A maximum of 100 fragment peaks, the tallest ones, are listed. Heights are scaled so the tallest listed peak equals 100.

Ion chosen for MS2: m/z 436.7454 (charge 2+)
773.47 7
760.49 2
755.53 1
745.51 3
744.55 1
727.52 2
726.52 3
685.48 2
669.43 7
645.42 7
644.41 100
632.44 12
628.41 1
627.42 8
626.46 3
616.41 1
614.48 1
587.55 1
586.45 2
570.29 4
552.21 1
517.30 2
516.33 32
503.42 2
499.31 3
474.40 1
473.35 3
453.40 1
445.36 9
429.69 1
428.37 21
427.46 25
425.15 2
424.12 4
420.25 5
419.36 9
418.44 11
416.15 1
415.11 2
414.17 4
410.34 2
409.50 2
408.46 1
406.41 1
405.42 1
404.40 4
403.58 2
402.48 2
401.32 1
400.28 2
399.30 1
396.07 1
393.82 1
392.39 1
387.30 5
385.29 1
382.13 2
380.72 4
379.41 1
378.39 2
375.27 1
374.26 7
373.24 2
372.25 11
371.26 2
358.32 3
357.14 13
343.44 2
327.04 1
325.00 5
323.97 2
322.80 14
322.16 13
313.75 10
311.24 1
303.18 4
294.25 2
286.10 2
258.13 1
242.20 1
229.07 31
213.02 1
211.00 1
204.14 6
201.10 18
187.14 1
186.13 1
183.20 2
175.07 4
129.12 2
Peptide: VEQAAAVGK (99%)
Mods: none
Chemical formula: C37H65N11O13
Monoisotopic mass: 871.4763 Da
Precursor error: -0.1 ppm
Intensity explained: 55%
Bonds covered: 8 of 8
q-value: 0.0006
Order not shown by the fragments: none
Peak identities: [(201.10, "a2"), (204.14, "y2"), (229.07, "b2"), (303.18, "y3"), (322.80, "y7++"), (357.14, "b3"), (358.32, "b3 iso1"), (374.26, "y4"), (375.27, "y4 iso1"), (387.30, "y8++"), (445.36, "y5"), (516.33, "y6"), (517.30, "y6 iso1"), (570.29, "b6"), (627.42, "y7-NH3"), (628.41, "y7-NH3 iso1"), (644.41, "y7"), (645.42, "y7 iso1"), (669.43, "b7"), (726.52, "b8"), (773.47, "y8")]

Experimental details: Protease used: trypsin. MS instrument: LTQ Orbitrap Velos | fragmentation: CID. Fragment masses are of low resolution, good to about 0.5 m/z.